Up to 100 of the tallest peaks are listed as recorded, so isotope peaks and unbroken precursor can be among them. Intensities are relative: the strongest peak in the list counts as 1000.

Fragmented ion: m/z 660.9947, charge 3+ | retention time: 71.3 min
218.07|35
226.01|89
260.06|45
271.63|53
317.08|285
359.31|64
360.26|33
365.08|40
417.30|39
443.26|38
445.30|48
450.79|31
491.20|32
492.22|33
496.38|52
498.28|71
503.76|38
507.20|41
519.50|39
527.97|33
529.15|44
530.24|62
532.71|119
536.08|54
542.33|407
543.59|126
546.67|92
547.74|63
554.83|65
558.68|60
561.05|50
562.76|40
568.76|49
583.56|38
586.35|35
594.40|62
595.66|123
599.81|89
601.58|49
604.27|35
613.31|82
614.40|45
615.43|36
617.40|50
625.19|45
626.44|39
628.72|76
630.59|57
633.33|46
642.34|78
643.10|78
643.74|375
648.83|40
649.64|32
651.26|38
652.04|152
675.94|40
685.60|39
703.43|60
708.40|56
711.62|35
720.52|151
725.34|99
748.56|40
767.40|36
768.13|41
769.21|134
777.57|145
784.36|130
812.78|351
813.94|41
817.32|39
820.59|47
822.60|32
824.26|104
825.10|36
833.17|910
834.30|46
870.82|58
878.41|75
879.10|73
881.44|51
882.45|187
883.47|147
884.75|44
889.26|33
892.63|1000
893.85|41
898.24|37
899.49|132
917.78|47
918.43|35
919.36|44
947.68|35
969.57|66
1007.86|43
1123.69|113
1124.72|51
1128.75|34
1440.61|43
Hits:
* GC[Carbamidomethyl]VPPTLDELDGNAPGQIK (prob. 99%)
Mods: carbamidomethylation on C2
Precursor error: +0.0 ppm
Matched intensity: 30%
Bonds covered: 8 of 18
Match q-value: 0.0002
Fragment annotation: {"218.07": "b2", "317.08": "b3", "445.30": "y4", "532.71": "b10-H2O²⁺", "542.33": "y5", "613.31": "y6", "720.52": "b14²⁺", "725.34": "b7", "767.40": "y8-NH3", "769.21": "b15²⁺", "784.36": "y8", "833.17": "y16²⁺", "882.45": "y17²⁺ or y9-NH3", "899.49": "y9"}

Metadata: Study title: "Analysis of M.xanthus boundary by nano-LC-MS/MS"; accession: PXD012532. Derived from Myxococcus xanthus DK 1622. Sample conditions: strain: DK1622; material: colony cells from interaction zone; medium: CTT agar (1.5%); pairing: wild type with wild type (non-boundary); genotype: wild type. Enzymatic digestion was performed using trypsin. MS/MS on LTQ Orbitrap Velos, fragmentation by CID. MS2 resolution: low (0.5 m/z tolerance).